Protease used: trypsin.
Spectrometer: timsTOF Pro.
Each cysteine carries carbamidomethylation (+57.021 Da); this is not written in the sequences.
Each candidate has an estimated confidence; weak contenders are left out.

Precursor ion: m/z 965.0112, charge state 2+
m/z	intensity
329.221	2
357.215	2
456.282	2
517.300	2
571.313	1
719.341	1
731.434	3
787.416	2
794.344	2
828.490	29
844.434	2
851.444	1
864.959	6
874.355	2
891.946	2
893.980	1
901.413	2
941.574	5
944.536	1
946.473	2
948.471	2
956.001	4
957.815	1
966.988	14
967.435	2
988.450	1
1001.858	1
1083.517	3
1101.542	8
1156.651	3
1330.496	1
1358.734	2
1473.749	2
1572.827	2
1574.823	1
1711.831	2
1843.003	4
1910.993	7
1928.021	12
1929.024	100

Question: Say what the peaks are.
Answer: 517.300 is y4 | 731.434 is y6 +TL | 828.490 is y7 +P | 941.574 is y8 +I | 1156.651 is y10 +TN | 1358.734 is y12 +DS | 1473.749 is y13 +D | 1572.827 is y14 +V | 864.959 is y16^2+ +GV | 357.215 is b4 | 456.282 is b5 +V | 571.313 is b6 +D | 988.450 is b10 | 1101.542 is b11 +I | 1083.517 is b11-H2O | 329.221 is a4 | 956.001 is parent-H2O^2+ | 1929.024 is parent

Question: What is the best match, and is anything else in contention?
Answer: SIGVVDDSTNIPTLEQIK (0.99)

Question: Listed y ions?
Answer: y4, y6, y7, y8, y10, y12, y13, y14 and y16.